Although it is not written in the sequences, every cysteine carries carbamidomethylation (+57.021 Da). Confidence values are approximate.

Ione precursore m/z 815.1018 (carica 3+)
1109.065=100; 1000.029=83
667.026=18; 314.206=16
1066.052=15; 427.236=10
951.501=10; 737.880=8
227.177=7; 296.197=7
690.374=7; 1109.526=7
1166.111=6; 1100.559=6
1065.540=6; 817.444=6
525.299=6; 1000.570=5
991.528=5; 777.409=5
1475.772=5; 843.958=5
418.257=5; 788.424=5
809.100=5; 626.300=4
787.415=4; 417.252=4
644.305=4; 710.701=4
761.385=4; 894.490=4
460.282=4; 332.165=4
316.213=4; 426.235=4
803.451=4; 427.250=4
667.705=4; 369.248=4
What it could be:
1. LISMPNTIVTSHQAFLTEEALK [almost certain, 99%]
Mods: none
Theoretical neutral mass: 2442.2828 Da
Share of listed intensity explained: 75%
Bonds covered: 12 of 21
Residues whose order the peaks leave open: T10-F15, T17-E18, E19-K22
Peak identities: 227.177 b2, 296.197 b3-H2O, 314.206 b3, 332.165 int(ISM), 426.235 int(PNTI), 427.236 b4-H2O, 460.282 y4, 690.374 y6, 710.701 y19+++, 737.880 y13++, 777.409 y21+++, 787.415 y14++, 803.451 y7, 809.100 p-H2O+++, 843.958 y15++, 894.490 y16++, 951.501 y17++, 991.528 y18-NH3++, 1000.029 y18++, 1065.540 y19++, 1100.559 y20-NH3++, 1109.065 y20++, 1475.772 b14-H2O

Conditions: This sample is of Adineta vaga origin. Recorded for this sample: material: whole animal soluble protein extract. Proteins were subjected to digestion with trypsin. The spectra were recorded on timsTOF Pro.